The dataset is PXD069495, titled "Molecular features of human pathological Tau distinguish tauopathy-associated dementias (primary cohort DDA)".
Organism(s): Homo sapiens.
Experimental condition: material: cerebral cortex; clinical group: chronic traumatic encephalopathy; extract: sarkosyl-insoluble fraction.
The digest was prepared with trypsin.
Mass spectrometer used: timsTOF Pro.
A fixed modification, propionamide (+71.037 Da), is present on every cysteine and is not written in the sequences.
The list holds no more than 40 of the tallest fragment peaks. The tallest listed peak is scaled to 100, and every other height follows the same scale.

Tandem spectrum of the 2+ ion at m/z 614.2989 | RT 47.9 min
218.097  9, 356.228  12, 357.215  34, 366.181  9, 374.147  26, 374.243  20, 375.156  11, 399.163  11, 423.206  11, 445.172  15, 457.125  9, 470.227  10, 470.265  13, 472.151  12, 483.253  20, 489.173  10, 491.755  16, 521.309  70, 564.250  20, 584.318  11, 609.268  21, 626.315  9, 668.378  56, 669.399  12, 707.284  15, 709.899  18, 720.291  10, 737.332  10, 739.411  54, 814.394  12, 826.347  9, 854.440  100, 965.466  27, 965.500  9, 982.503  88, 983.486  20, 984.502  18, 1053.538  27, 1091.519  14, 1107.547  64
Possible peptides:
  CAQDAFFQVK, probability 99%
Theoretical neutral mass: 1226.5754 Da
Error: +6.4 ppm
Matched intensity: 63%
Bond coverage: 7 of 9
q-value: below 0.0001
Organism: Homo sapiens
Neutral mass: 1226.583 Da
Labelled peaks: a2 218.097, y3-H2O 356.228, y3-NH3 357.215, internal-AFF 366.181, b3 374.147, y3 374.243, internal-FFQ 423.206, b4-NH3 472.151, b4 489.173, y8^2 491.755, y4 521.309, y5 668.378, b6 707.284, y6 739.411, y7 854.440, y8-NH3 965.466, y8 982.503, y9 1053.538